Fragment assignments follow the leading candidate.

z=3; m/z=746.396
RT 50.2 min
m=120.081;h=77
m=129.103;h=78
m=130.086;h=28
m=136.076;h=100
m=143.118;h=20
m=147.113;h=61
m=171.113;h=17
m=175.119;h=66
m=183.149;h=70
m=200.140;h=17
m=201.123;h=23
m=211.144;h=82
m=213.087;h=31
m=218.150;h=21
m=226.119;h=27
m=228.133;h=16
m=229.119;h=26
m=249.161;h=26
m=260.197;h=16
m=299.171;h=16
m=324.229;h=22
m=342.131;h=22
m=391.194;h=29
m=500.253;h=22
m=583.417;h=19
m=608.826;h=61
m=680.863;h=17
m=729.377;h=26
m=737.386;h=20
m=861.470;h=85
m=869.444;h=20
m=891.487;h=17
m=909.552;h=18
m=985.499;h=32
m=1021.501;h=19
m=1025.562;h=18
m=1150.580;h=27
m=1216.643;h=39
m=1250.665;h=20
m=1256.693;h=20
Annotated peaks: 136.076 immonium Y | 129.103 y1-H2O+ | 147.113 y1+ | 130.086 y1-NH3+ | 324.229 int. PLL | 342.131 int. PED | 143.118 a2+ | 1250.665 y11+ | 583.417 y5+ | 171.113 b2+ | 299.171 b3+ | 260.197 y2+
Leading candidate: AVQVQNLAYPEDPNDPLLLK [probable]
Mods: none; Monoisotopic mass: 2236.1739 Da; Bond coverage: 6 of 19; Neutral mass: 2236.166 Da; Stretches of unproven order: A1-V2, V4-Y9, P10-D15, P16-L18

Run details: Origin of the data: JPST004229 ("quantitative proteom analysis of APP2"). Species of origin: Arabidopsis thaliana. Cleavage enzyme: trypsin. Acquisition details: instrument Orbitrap Exploris 480, fragmentation HCD.